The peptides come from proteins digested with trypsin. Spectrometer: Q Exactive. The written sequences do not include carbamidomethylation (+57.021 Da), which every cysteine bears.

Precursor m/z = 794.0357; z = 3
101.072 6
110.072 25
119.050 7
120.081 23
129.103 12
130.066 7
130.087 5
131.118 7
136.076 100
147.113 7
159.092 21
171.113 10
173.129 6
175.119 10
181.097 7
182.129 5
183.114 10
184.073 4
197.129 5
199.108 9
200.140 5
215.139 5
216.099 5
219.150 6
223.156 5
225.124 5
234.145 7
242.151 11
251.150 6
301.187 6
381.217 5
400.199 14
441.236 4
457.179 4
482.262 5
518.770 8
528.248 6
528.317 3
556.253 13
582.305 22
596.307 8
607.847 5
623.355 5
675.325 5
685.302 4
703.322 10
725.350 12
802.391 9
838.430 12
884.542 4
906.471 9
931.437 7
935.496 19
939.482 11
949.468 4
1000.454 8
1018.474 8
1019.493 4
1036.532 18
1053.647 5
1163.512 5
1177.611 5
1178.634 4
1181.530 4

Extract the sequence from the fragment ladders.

The 3+ precursor ion, m/z 794.0357, has neutral mass 2379.085 Da.

y series, reading in from the C-terminus, initial value water plus a proton (19.018):
y1 147.113: +128.095 = K
y2 234.145: +87.032 = S
y3 381.217: +147.072 = F
y4 482.262: +101.045 = T
y5 596.307: +114.045 = N
y6 725.350: +129.043 = E
y7 838.430: +113.080 = L/I
y8 939.482: +101.052 = T
y9 1036.532: +97.050 = P
From the last y ion up to MH+: 1343.56 = an unread stretch

Here is the b series, read from the N-terminus and starting from a proton (1.007):
b? 556.253: +555.246 = an unread stretch
b? 703.322: +147.069 = F
b? 802.391: +99.069 = V
b? 931.437: +129.046 = E
b? 1018.474: +87.037 = S
b? 1181.530: +163.056 = Y

Across the two ladders, b 1181.530 to the complement of y 1036.532: 163.04 = Y

These steps get as far as <555.246>FVESYYPTLENTFSK, leaving the gaps open. Leu and Ile weigh the same, so both are written L.

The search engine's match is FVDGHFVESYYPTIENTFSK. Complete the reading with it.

FVDGH accounts for the 555.246 gap (calc. 555.244).
The whole peptide comes to 2379.106 Da, against 2379.085 measured.

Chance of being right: 0.90
Fragment assignments: 147.113 (y1) | 234.145 (y2) | 381.217 (y3) | 482.262 (y4) | 596.307 (y5) | 725.350 (y6) | 838.430 (y7) | 939.482 (y8) | 1036.532 (y9) | 518.770 (y9++) | 556.253 (b5) | 703.322 (b6) | 802.391 (b7) | 931.437 (b8) | 1018.474 (b9) | 1181.530 (b10) | 1000.454 (b17++) | 129.103 (y1-H2O) | 130.087 (y1-NH3) | 1163.512 (b10-H2O) | 219.150 (a2) | 675.325 (a6) | 171.113 (internal PT-CO) | 181.097 (internal PT-H2O) | 197.129 (internal TI-H2O) | 199.108 (internal PT) | 215.139 (internal TI) | 216.099 (internal NT) | 441.236 (internal PTIE) | 110.072 (H immonium) | 120.081 (F immonium) | 136.076 (Y immonium)